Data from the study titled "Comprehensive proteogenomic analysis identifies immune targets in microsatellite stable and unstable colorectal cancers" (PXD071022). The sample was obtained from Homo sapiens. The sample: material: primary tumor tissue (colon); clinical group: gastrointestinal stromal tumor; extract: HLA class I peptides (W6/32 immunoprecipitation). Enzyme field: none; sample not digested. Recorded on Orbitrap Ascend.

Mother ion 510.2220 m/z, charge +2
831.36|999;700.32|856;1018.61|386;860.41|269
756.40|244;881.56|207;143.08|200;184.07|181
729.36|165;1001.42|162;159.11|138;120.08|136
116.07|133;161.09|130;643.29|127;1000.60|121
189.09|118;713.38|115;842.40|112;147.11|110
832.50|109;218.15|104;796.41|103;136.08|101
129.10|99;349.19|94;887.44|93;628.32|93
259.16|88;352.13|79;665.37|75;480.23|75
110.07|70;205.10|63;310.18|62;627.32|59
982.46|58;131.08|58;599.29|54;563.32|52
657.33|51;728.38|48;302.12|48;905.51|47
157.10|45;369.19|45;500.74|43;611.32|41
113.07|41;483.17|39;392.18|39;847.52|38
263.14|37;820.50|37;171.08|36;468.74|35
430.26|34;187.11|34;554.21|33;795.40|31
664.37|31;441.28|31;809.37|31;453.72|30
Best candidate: STMGYMMAK - firm
Mods: none | Monoisotopic mass: 1018.4286 Da | Error: +0.8 ppm | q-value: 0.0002 | Observed mass: 1018.429 Da
Assigned peaks: [(129.10, "y1-H2O"), (136.08, "imm. Y"), (147.11, "y1"), (161.09, "a2"), (171.08, "b2-H2O"), (189.09, "b2"), (218.15, "y2"), (302.12, "b3-H2O"), (349.19, "y3"), (352.13, "internal MGY"), (480.23, "y4"), (483.17, "internal MGYM"), (643.29, "y5"), (700.32, "y6"), (831.36, "y7")]